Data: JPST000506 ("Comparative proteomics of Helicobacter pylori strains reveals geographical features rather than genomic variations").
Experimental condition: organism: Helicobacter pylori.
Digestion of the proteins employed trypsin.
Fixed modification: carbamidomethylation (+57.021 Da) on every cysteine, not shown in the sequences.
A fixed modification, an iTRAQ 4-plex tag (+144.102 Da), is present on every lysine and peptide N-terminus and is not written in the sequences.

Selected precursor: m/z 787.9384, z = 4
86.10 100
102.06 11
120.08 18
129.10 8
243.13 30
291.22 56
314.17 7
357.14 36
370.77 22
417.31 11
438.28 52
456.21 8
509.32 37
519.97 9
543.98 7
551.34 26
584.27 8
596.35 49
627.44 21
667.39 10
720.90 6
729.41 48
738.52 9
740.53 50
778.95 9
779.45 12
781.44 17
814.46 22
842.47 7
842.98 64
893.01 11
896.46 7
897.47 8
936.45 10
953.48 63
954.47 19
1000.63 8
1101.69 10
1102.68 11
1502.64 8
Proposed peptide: KPLLPYTPGSDVAGVIEAVGDNASAFK
Confidence: 0.99
Lower-ranked matches: n/a
Molecular formula: C135[13C]9H230N33[15N]3O42
Calculated mass: 3147.7181 Da
Mass error: +2.0 ppm
Explained intensity: 90%
Bond coverage: 17 of 26
Precursor neutral mass: 3147.724 Da
Matched peaks:
  291.22 y1
  438.28 y2
  509.32 y3
  596.35 y4
  667.39 y5
  781.44 y6
  896.46 y7
  953.48 y8
  417.31 b1
  627.44 b3
  740.53 b4
  370.77 b4^2+
  1000.63 b6
  1101.69 b7
  551.34 b7^2+
  729.41 b11^2+
  778.95 b12^2+
  814.46 b13^2+
  842.98 b14^2+
  936.45 y8-NH3
  720.90 b11-NH3^2+
  243.13 int(IE)
  314.17 int(IEA)
  357.14 int(PGSD)
  456.21 int(PGSDV)
  86.10 immonium L/I
  102.06 immonium E
  120.08 immonium F
  779.45 b12^2+ iso1
  897.47 y7 iso1